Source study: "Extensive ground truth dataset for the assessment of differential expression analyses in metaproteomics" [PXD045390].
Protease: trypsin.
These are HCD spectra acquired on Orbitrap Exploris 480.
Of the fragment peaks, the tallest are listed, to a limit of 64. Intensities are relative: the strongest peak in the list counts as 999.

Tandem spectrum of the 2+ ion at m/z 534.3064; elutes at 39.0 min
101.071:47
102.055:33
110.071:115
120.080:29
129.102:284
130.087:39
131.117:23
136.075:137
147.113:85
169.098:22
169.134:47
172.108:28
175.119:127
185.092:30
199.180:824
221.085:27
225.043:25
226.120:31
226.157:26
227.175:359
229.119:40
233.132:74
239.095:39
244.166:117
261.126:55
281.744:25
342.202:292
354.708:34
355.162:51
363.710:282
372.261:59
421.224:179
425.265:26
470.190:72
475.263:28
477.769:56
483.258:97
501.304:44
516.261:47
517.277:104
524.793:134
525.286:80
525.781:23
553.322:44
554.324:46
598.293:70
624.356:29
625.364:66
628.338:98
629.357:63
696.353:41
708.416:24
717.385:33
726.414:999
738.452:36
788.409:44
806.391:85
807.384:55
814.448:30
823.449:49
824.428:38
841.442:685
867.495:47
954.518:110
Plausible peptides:
1. LLDPQEKPK, probability 99%
Molecular formula: C48H82N12O15 | Error: -3.8 ppm | Share of listed intensity explained: 70% | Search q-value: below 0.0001 | Measured neutral mass: 1066.598 Da | Order taken from the database: none
Peak labels:
101.071:47 = immonium Q
102.055:33 = immonium E
110.071:115 = ?
120.080:29 = ?
129.102:284 = y1-H2O
130.087:39 = y1-NH3
131.117:23 = ?
136.075:137 = ?
147.113:85 = y1
169.098:22 = ?
169.134:47 = ?
172.108:28 = ?
175.119:127 = ?
185.092:30 = ?
199.180:824 = a2
221.085:27 = ?
225.043:25 = ?
226.120:31 = PQ internal
226.157:26 = ?
227.175:359 = b2
229.119:40 = LD internal
233.132:74 = ?
239.095:39 = ?
244.166:117 = y2
261.126:55 = ?
281.744:25 = ?
342.202:292 = b3
354.708:34 = y6-H2O^2
355.162:51 = PQE internal
363.710:282 = y6^2
372.261:59 = y3
421.224:179 = y7^2
425.265:26 = ?
470.190:72 = DPQE internal
475.263:28 = ?
477.769:56 = y8^2
483.258:97 = PQEK internal
501.304:44 = y4
516.261:47 = ?
517.277:104 = ?
524.793:134 = ?
525.286:80 = ?
525.781:23 = ?
553.322:44 = ?
554.324:46 = ?
598.293:70 = ?
624.356:29 = ?
625.364:66 = ?
628.338:98 = ?
629.357:63 = y5
696.353:41 = b6
708.416:24 = ?
717.385:33 = ?
726.414:999 = y6
738.452:36 = ?
788.409:44 = ?
806.391:85 = ?
807.384:55 = ?
814.448:30 = ?
823.449:49 = ?
824.428:38 = ?
841.442:685 = y7
867.495:47 = ?
954.518:110 = y8